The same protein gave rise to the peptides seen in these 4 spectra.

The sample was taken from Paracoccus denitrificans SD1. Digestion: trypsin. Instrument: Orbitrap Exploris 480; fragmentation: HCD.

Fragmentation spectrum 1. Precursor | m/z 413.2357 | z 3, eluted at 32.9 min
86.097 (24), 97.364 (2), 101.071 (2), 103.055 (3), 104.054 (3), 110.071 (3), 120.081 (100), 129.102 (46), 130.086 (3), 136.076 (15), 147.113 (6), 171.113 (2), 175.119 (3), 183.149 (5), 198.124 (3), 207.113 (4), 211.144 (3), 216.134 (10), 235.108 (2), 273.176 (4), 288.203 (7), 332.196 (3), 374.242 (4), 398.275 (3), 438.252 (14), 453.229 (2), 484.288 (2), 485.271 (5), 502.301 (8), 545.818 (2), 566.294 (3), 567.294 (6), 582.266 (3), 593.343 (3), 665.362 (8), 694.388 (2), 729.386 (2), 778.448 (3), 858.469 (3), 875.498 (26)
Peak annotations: 86.097 -> immonium L/I; 101.071 -> immonium Q; 120.081 -> immonium F; 129.102 -> y1-H2O; 130.086 -> y1-NH3; 136.076 -> immonium Y; 147.113 -> y1; 183.149 -> int(PL-CO); 198.124 -> int(SK-H2O); 207.113 -> a2; 211.144 -> int(PL); 216.134 -> int(SK); 235.108 -> b2; 374.242 -> y3; 438.252 -> y7 2+; 484.288 -> y4-H2O; 485.271 -> y4-NH3; 502.301 -> y4; 545.818 -> y9 2+; 665.362 -> y5; 778.448 -> y6; 858.469 -> y7-NH3; 875.498 -> y7
First choice: FSKPLYQNLK [99%]

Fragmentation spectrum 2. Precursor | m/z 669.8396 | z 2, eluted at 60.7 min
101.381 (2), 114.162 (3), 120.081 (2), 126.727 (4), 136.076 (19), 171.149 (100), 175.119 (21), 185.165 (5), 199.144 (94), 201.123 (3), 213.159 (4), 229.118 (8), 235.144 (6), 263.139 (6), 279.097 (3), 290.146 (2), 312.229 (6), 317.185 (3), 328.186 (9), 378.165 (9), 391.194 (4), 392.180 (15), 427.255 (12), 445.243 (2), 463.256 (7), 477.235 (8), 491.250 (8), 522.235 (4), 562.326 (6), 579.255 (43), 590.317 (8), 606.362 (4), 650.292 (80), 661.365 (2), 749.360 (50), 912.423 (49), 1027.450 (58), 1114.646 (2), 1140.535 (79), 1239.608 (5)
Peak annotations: 136.076 -> immonium Y; 171.149 -> a2; 175.119 -> y1; 185.165 -> int(VL-CO); 199.144 -> b2; 201.123 -> int(LD-CO); 213.159 -> int(VL); 229.118 -> int(LD); 235.144 -> int(YV-CO); 263.139 -> int(YV); 279.097 -> int(DY); 290.146 -> y2; 312.229 -> b3; 328.186 -> int(VLD); 378.165 -> int(DYV); 391.194 -> y3; 392.180 -> int(LDY); 427.255 -> b4; 491.250 -> int(VLDY); 522.235 -> y4; 562.326 -> a5; 579.255 -> y5; 590.317 -> b5; 650.292 -> y6; 749.360 -> y7; 912.423 -> y8; 1027.450 -> y9; 1140.535 -> y10; 1239.608 -> y11
First choice: VVLDYVAGMTDR [99%]

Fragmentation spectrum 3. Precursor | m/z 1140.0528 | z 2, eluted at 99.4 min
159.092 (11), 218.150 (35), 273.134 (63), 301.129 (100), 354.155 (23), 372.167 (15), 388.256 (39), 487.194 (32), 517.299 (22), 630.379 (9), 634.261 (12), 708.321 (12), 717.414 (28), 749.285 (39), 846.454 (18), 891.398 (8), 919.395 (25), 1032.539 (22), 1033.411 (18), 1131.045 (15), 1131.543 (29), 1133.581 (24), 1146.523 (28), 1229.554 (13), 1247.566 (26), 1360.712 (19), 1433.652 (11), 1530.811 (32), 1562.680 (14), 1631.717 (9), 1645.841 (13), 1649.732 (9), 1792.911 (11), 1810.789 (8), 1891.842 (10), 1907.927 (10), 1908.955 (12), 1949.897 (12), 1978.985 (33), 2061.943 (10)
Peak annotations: 159.092 -> immonium W; 218.150 -> y2; 273.134 -> a2; 301.129 -> b2; 354.155 -> b3-H2O; 372.167 -> b3; 388.256 -> y4; 487.194 -> b4; 517.299 -> y5; 630.379 -> y6; 634.261 -> b5; 708.321 -> b12-H2O 2+; 717.414 -> y7; 749.285 -> b6; 846.454 -> y8; 891.398 -> a8; 919.395 -> b8; 1032.539 -> y9; 1131.045 -> parent-H2O 2+; 1131.543 -> parent-NH3 2+; 1133.581 -> y10; 1146.523 -> b10; 1229.554 -> b11-H2O; 1247.566 -> b11; 1360.712 -> y12; 1433.652 -> b12; 1530.811 -> y14; 1562.680 -> b13; 1631.717 -> b14-H2O; 1645.841 -> y15; 1649.732 -> b14; 1792.911 -> y16; 1891.842 -> b16; 1907.927 -> y17; 1978.985 -> y18; 2061.943 -> b18
First choice: HYADFDGLNLTWESLEGIAK [99%]

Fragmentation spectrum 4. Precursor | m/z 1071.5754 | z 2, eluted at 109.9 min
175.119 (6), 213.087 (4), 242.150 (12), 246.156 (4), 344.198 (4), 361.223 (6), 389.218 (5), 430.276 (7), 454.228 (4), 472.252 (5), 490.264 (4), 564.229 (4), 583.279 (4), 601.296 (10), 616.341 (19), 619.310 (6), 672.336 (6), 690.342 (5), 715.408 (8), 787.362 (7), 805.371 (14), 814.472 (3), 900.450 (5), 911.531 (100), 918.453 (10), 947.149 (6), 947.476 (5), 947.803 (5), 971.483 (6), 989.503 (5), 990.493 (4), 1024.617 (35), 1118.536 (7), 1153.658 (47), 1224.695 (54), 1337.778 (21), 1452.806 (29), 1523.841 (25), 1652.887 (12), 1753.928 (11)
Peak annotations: 175.119 -> y1; 242.150 -> b3; 246.156 -> y2; 361.223 -> a4; 389.218 -> b4; 430.276 -> y4; 472.252 -> b5-H2O; 490.264 -> b5; 601.296 -> b6-H2O; 616.341 -> y6; 619.310 -> b6; 672.336 -> b7-H2O; 690.342 -> b7; 715.408 -> y7; 787.362 -> b8-H2O; 805.371 -> b8; 814.472 -> y8; 900.450 -> b9-H2O; 911.531 -> y9; 918.453 -> b9; 971.483 -> b10-H2O; 989.503 -> b10; 1024.617 -> y10; 1118.536 -> b11; 1153.658 -> y11; 1224.695 -> y12; 1337.778 -> y13; 1452.806 -> y14; 1523.841 -> y15; 1652.887 -> y16; 1753.928 -> y17
First choice: AGLFTEADLAELPVVGEALAR [99%]

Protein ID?
Deoxyguanosinetriphosphate triphosphohydrolase-like protein (Pden_0927, A1B0J4).

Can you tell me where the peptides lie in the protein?
HYADFDGLNLTWESLEGIAK (135-154), AGLFTEADLAELPVVGEALAR (208-228), FSKPLYQNLK (286-295), VVLDYVAGMTDR (356-367).

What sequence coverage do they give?
That is 63 of 378 residues, so 17%.